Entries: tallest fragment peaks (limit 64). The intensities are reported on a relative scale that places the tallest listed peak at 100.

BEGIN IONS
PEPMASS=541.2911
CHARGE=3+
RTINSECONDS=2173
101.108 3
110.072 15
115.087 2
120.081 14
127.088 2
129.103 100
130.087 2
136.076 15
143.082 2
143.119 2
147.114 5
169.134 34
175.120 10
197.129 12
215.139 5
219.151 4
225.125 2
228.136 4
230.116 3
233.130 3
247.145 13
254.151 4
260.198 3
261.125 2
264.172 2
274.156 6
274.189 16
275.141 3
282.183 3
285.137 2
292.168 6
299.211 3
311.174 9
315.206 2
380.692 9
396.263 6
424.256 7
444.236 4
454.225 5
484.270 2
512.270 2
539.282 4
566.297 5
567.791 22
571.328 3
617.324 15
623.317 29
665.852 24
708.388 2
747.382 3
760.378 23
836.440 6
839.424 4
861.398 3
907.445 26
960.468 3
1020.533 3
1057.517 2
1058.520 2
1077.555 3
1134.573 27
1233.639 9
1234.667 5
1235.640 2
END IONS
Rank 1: KYPVGGIFHGYEVR
Est. probability: 0.99
Close rivals: nothing close
Elemental formula: C77H112N20O19 | Calculated monoisotopic mass: 1620.8413 Da | Matched intensity: 67% | Neutral mass: 1620.851 Da | Order not shown by the fragments: Y11-E12
Ion assignments: 175.120: y1 +R, 274.189: y2 +V, 566.297: y4 +YE, 623.317: y5 +G, 760.378: y6 +H, 380.692: y6++, 907.445: y7 +F, 454.225: y7++, 1020.533: y8 +I, 1077.555: y9 +G, 539.282: y9++, 1134.573: y10 +G, 567.791: y10++, 1233.639: y11 +V, 617.324: y11++, 665.852: y12++ +P, 444.236: y12+++, 747.382: y13++ +Y, 292.168: b2 +KY, 274.156: b2-H2O, 275.141: b2-NH3, 101.108: a1, 264.172: a2, 169.134: int. PV-CO, 197.129: int. PV, 228.136: int. GGI, 233.130: int. YP-CO, 254.151: int. PVG, 261.125: int. YP, 285.137: int. FH, 311.174: int. PVGG, 424.256: int. PVGGI, 571.328: int. PVGGIF, 110.072: imm. H, 120.081: imm. F, 136.076: imm. Y

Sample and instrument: Sample from Saccharomyces cerevisiae. Conditions of this sample: material: mitochondria; genotype: fmp40 deletion; method: Orbitrap Exploris 480, DDA positive mode. The peptides result from digestion with trypsin. The spectra were recorded with HCD fragmentation.